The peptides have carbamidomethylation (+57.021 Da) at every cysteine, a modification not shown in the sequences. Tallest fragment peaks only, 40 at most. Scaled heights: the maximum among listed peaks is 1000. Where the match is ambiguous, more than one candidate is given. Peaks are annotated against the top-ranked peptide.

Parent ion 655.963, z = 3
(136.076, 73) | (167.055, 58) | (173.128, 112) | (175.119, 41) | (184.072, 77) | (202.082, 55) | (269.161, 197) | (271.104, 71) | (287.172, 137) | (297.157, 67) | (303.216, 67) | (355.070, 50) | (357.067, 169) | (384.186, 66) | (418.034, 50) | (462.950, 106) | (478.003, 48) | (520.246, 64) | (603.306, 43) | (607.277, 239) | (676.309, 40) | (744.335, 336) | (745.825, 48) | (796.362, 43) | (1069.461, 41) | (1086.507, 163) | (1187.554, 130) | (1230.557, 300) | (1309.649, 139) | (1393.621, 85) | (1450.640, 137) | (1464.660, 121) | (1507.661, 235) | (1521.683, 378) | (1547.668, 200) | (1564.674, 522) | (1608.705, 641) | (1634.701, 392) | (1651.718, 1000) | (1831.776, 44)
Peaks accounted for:
136.076 → Y immonium
175.119 → y1
184.072 → b3-H2O
202.082 → b3
297.157 → b4-H2O
384.186 → b5-H2O
520.246 → y6
607.277 → y7
744.335 → y8
745.825 → y17-NH3 2+
1086.507 → y12
1230.557 → y14
1393.621 → y15
1450.640 → y16
1507.661 → y17
1547.668 → y18-NH3
1564.674 → y18
1634.701 → y19-NH3
1651.718 → y19
Proposed sequence: GGSISGGGYGSGGGK[Carbamyl]HSSGGGSR
P(correct): 85%
Other possibilities: anything else 15%
Mods: carbamylation on K15; Theoretical neutral mass: 1964.8685 Da; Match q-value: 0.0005; Protein match: Keratin, type II cytoskeletal 2 epidermal (KRT2, P35908); Taxon: Homo sapiens; Precursor neutral mass: 1964.867 Da; Order taken from the database: G1-S3, G10-S11, G12-K15, S18-S22

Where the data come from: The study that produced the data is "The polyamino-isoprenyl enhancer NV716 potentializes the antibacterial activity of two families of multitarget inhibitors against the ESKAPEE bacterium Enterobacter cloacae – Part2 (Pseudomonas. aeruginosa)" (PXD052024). The sample was obtained from Pseudomonas aeruginosa BWHPSA046. Proteolysis was carried out with trypsin. The instrument in this experiment was Q Exactive Plus. These are deconvoluted peaks, so an ion of higher charge, the precursor included, can appear at its 1+ m/z.